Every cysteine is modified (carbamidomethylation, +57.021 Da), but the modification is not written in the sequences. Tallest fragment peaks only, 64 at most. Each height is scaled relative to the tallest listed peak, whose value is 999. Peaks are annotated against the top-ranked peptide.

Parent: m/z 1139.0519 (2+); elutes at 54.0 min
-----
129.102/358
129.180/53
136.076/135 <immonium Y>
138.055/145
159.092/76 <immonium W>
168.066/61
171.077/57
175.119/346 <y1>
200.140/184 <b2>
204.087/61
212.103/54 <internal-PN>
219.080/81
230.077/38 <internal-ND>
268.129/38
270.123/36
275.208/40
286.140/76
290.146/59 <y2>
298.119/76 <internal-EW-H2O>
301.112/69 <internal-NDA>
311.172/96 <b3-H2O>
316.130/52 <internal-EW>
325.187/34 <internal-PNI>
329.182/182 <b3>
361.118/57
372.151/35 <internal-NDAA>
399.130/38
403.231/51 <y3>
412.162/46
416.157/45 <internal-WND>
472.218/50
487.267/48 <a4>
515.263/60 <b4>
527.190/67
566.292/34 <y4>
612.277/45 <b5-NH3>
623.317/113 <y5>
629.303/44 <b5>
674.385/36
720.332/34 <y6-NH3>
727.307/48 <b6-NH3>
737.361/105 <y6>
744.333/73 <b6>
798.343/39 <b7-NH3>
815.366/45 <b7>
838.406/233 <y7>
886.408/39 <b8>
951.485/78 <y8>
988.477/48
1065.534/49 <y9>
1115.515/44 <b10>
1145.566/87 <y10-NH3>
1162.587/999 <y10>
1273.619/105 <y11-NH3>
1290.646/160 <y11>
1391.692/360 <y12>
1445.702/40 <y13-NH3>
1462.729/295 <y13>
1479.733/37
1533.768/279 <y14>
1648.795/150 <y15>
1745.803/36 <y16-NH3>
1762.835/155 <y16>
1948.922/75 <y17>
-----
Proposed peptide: AKEWNDAATQPNITNGYIDR (0.99)
Modifications: none; Theoretical neutral mass: 2276.0822 Da; Share of listed intensity explained: 80%; Backbone bonds with an ion: 18 of 19; Organism: Treponema denticola

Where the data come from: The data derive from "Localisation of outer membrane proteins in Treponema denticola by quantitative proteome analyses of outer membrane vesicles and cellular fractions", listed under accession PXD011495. organism=Treponema denticola ATCC 35405. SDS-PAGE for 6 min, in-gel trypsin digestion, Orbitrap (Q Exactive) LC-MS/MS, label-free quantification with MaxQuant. Experimental condition: strain: ATCC 35405. Peptides were produced with trypsin as the protease. Fragment spectra were generated by HCD and measured on Q Exactive.